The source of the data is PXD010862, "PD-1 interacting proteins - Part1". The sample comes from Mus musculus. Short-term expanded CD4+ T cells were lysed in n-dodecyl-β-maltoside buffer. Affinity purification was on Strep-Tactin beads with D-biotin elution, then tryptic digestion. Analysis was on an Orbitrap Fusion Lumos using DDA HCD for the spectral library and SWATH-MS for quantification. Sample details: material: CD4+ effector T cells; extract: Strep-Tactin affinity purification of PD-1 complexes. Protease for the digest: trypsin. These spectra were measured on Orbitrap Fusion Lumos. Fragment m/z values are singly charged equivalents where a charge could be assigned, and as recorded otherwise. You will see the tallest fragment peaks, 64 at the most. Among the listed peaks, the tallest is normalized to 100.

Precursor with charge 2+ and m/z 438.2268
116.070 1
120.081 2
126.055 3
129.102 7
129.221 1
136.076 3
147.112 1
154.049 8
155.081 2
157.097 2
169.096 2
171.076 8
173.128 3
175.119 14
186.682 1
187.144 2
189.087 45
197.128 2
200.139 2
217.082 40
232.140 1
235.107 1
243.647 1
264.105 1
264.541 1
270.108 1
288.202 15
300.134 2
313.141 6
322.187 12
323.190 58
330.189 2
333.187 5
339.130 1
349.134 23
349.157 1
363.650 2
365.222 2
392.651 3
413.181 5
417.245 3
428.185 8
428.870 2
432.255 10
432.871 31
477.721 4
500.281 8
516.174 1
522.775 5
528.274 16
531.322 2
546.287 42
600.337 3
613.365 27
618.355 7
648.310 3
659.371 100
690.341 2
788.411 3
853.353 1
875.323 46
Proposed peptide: SEIT(+27.99)ELR
Posterior probability: 90%
Competing matches: -
Modifications: formylation on T4; Cleavages seen: 6 of 6; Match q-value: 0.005; Measured neutral mass: 874.439 Da
Annotated peaks: y1 = 175.119, a2 = 189.087, b2 = 217.082, y2 = 288.202, y5++ = 330.189, y3 = 417.245, y4-H2O = 528.274, y4 = 546.287, y5 = 659.371, y6 = 788.411